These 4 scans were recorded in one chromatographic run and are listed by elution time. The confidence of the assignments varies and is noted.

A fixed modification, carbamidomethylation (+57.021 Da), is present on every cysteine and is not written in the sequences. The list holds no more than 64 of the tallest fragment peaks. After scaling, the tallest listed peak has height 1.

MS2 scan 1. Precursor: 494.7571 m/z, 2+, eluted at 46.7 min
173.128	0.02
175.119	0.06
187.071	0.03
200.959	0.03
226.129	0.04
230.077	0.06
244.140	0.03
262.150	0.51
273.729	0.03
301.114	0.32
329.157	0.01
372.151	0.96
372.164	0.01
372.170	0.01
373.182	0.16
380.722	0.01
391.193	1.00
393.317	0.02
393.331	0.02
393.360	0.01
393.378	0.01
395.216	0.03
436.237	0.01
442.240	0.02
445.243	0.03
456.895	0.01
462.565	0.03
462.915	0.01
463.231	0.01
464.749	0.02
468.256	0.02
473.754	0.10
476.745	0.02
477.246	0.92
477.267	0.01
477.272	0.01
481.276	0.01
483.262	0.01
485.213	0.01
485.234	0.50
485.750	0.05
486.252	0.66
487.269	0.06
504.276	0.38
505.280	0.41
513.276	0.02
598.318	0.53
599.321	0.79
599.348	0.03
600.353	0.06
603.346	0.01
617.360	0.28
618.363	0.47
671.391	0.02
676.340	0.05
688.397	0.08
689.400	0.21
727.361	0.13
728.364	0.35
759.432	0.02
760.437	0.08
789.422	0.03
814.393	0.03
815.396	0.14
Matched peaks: 175.119 -> y1 | 262.150 -> y2 | 391.193 -> y3 | 504.276 -> y4 | 617.360 -> y5 | 688.397 -> y6 | 759.432 -> y7 | 230.077 -> b2 | 301.114 -> b3 | 372.151 -> b4 | 485.234 -> b5 | 598.318 -> b6 | 727.361 -> b7 | 814.393 -> b8 | 244.140 -> y2-H2O | 373.182 -> y3-H2O | 599.348 -> y5-H2O | 485.750 -> parent-H2O^2
Interpretation: (+43.01)-GEAALLESR, probability 0.90
PTMs: carbamylation on the N-terminus
Matched intensity: 51%
Cleavages seen: 7 of 8
Protein: Meprin A subunit alpha (Mep1a, P28825)
Location: 324-332
Taxon: Mus musculus

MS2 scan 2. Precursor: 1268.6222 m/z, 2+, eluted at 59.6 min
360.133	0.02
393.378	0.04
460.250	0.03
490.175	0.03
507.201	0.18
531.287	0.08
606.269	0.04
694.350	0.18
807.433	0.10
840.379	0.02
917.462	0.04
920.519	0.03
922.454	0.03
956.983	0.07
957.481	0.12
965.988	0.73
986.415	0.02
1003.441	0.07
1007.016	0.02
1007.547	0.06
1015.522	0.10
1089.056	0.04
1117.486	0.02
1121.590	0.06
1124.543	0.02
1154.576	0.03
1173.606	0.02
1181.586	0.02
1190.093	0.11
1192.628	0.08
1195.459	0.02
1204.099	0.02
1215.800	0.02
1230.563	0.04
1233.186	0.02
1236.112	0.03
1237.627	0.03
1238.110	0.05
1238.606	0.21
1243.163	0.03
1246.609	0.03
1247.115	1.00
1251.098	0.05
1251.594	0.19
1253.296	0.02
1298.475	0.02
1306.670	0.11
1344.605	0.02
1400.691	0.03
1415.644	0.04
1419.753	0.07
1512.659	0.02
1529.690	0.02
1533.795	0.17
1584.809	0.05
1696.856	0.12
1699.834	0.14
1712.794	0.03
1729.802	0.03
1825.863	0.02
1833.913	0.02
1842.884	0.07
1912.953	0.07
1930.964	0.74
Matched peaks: 531.287 -> y4 | 694.350 -> y5 | 807.433 -> y6 | 1121.590 -> y9 | 1415.644 -> b14 | 1729.802 -> b17 | 1842.884 -> b18 | 1015.522 -> y18-H2O^2 | 1712.794 -> b17-NH3 | 1825.863 -> b18-NH3
Interpretation: (+43.01)-DSDAGDAGKALEELRASLYNEIR, probability 0.25

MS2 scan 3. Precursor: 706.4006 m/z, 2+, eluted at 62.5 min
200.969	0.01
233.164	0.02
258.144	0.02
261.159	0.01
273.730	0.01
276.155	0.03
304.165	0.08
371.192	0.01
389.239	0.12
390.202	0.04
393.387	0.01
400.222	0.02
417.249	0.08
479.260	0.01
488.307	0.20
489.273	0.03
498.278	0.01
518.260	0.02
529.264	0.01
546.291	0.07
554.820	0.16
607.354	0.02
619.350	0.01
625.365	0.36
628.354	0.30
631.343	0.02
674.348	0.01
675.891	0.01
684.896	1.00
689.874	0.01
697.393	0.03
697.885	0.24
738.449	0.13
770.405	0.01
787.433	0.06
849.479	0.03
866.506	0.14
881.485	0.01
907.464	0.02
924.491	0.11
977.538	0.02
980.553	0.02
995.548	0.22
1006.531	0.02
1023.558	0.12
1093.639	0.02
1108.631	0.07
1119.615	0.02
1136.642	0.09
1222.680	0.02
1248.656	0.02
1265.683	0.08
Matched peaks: 276.155 -> y2 | 389.239 -> y3 | 488.307 -> y4 | 625.365 -> y5 | 738.449 -> y6 | 866.506 -> y7 | 995.548 -> y8 | 498.278 -> y8^2 | 1108.631 -> y9 | 554.820 -> y9^2 | 628.354 -> y10^2 | 304.165 -> b2 | 417.249 -> b3 | 546.291 -> b4 | 674.348 -> b5 | 787.433 -> b6 | 924.491 -> b7 | 1023.558 -> b8 | 1136.642 -> b9 | 1265.683 -> b10 | 258.144 -> y2-H2O | 607.354 -> y5-H2O | 849.479 -> y7-NH3 | 977.538 -> y8-H2O | 489.273 -> y8-H2O^2 | 619.350 -> y10-H2O^2 | 770.405 -> b6-NH3 | 907.464 -> b7-NH3 | 1006.531 -> b8-NH3 | 1119.615 -> b9-NH3 | 1248.656 -> b10-NH3 | 697.393 -> parent-H2O^2 | 697.885 -> parent-NH3^2 | 233.164 -> internal FL-CO | 261.159 -> internal FL | 371.192 -> internal LEQ | 390.202 -> internal FLE | 479.260 -> internal HVLE | 518.260 -> internal FLEQ
Interpretation: (+43.01)-LFLEQIHVLEK, probability 0.80

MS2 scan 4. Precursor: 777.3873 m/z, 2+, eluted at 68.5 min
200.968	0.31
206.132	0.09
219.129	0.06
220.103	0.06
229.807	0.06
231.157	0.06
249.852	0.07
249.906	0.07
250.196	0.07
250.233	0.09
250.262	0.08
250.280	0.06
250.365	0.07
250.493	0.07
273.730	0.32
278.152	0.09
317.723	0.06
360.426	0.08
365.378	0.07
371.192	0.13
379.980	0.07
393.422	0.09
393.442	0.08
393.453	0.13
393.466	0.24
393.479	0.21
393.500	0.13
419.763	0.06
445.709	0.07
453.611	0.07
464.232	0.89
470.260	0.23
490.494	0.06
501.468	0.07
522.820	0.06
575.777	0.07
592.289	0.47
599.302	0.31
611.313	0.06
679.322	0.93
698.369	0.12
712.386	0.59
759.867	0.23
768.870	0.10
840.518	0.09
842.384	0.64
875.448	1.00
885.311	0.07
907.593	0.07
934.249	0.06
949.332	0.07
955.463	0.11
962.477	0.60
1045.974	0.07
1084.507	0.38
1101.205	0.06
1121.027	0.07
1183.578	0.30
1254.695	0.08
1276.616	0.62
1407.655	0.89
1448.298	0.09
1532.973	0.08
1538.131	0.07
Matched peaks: 278.152 -> y2 | 464.232 -> y3 | 592.289 -> y4 | 679.322 -> y5 | 842.384 -> y6 | 955.463 -> y7 | 1084.507 -> y8 | 1183.578 -> y9 | 698.369 -> y11^2 | 371.192 -> b3 | 470.260 -> b4 | 599.302 -> b5 | 712.386 -> b6 | 875.448 -> b7 | 962.477 -> b8 | 1276.616 -> b10 | 1407.655 -> b11 | 768.870 -> parent-NH3^2
Interpretation: (+43.01)-DLVVELYSQWMK, probability 0.85
PTMs: carbamylation on the N-terminus
Matched intensity: 66%
Cleavages seen: 10 of 11
Protein: Aminopeptidase N (Anpep, P97449)
Location: 769-780
Taxon: Mus musculus

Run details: Proteins were cut into peptides with trypsin. The instrument was LTQ Orbitrap, and the fragmentation method was CID.